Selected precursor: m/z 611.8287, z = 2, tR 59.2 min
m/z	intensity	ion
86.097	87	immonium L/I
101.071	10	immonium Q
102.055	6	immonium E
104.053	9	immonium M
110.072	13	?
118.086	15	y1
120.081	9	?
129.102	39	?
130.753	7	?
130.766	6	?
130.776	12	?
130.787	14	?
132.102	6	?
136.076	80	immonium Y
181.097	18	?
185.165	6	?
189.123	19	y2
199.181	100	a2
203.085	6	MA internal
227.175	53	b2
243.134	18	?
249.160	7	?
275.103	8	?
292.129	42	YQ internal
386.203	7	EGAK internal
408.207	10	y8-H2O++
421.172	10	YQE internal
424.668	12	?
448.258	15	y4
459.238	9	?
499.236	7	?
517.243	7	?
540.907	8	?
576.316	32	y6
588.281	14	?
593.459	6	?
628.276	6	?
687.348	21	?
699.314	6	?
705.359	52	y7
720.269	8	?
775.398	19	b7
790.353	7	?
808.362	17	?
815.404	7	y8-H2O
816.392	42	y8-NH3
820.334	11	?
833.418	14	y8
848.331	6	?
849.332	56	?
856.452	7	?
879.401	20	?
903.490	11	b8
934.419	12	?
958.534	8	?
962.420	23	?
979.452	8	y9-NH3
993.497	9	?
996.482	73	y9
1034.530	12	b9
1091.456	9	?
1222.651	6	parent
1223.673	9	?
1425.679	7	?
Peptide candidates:
1. LLYQEGAKMAV (prob. 0.99)
Calculated monoisotopic mass: 1221.6427 Da
Intensity explained: 61%
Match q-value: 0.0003
Source protein: Junction plakoglobin (JUP, P14923)
Protein's organism: Homo sapiens
Stretches of unproven order: G6-A7

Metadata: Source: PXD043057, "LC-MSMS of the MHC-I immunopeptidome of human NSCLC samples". Organism of origin: Homo sapiens. Recorded for this sample: material: lung tumor tissue; clinical group: non-small cell lung carcinoma; extract: MHC class I immunoprecipitation (W6/32), eluted peptides. The peptides under study were measured in the absence of a protease digestion step. MS instrument: orbitrap.